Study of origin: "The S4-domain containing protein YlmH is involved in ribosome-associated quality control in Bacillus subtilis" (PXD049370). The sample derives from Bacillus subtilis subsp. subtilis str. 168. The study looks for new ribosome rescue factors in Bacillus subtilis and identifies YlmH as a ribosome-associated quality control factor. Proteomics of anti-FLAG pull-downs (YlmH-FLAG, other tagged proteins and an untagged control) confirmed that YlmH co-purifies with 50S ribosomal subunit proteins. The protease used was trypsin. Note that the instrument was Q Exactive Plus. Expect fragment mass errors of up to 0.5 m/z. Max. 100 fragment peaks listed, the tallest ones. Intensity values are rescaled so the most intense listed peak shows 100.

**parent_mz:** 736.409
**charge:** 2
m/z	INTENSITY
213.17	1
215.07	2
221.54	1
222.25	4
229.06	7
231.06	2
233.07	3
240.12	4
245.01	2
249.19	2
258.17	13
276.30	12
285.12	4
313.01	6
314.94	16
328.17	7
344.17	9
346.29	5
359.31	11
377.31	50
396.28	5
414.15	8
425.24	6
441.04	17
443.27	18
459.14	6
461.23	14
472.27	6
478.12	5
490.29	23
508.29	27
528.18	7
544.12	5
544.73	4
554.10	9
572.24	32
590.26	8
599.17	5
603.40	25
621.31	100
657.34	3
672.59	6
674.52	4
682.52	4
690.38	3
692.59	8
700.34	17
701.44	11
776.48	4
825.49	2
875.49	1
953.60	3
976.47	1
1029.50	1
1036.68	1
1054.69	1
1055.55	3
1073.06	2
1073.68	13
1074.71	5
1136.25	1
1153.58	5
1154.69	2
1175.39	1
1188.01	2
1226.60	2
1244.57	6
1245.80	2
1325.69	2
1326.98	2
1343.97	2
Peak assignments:
| m/z | ion |
|---|---|
| 590.26 | y6 |
| 776.48 | y8 +EG |
| 1073.68 | y11 +PTV |
| 1244.57 | y13 +GN |
| 672.59 | y14++ +V |
| 285.12 | b3 +KVG |
| 825.49 | b8 |
| 953.60 | b10 +GA |
| 1153.58 | b12 +TV |
| 572.24 | y6-H2O |
| 1055.55 | y11-H2O |
| 1074.71 | y11 isotope |
| 1154.69 | b12 isotope |
Sequence: KVGNPTVEGATVTAK [99%]
Monoisotopic mass: 1470.8042 Da; Cleavages seen: 9 of 14; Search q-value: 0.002; From protein: Large ribosomal subunit protein bL21 (rplU, P26908); Measured neutral mass: 1470.803 Da; Termini: one end was not made by the enzyme; Order not shown by the fragments: P5-V7, T11-V12, T13-K15